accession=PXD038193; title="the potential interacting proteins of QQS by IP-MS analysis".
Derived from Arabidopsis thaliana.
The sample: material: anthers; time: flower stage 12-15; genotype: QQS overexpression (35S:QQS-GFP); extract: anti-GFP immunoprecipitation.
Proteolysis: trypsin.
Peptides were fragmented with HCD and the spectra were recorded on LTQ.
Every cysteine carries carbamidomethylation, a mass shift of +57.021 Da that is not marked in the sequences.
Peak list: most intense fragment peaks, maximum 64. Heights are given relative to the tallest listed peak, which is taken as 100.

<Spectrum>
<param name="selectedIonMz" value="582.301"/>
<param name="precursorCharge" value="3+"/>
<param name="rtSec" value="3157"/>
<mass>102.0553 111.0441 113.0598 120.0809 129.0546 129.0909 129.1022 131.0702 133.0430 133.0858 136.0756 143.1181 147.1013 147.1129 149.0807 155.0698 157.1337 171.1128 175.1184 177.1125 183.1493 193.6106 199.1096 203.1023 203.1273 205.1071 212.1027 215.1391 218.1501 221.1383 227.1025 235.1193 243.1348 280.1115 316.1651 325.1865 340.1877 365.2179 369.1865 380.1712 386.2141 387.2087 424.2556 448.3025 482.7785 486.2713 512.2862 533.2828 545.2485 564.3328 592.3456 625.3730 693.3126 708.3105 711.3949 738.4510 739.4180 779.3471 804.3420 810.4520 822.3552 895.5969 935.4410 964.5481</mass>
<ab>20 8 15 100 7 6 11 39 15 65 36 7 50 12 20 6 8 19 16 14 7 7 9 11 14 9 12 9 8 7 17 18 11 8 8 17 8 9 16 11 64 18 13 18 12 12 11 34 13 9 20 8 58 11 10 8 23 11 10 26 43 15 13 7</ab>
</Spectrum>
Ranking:
- VPNLPAFALECFPNR - 0.99
Modifications: only the fixed ones; Calculated monoisotopic mass: 1743.8767 Da; Intensity explained: 43%; Bond coverage: 9 of 14; Precursor neutral mass: 1743.881 Da; Order not fixed by the main ion series: V1-L4, P5-A6, P13-N14
Peaks accounted for:
  175.1184 y1
  386.2141 y3
  193.6106 y3^2
  533.2828 y4
  693.3126 y5
  822.3552 y6
  935.4410 y7
  424.2556 b4
  592.3456 b6
  739.4180 b7
  810.4520 b8
  369.1865 y3-17
  804.3420 y6-18
  316.1651 internal PAF
  325.1865 internal PNL
  102.0553 Imm-E
  120.0809 Imm-F
  133.0430 Imm-C(cam)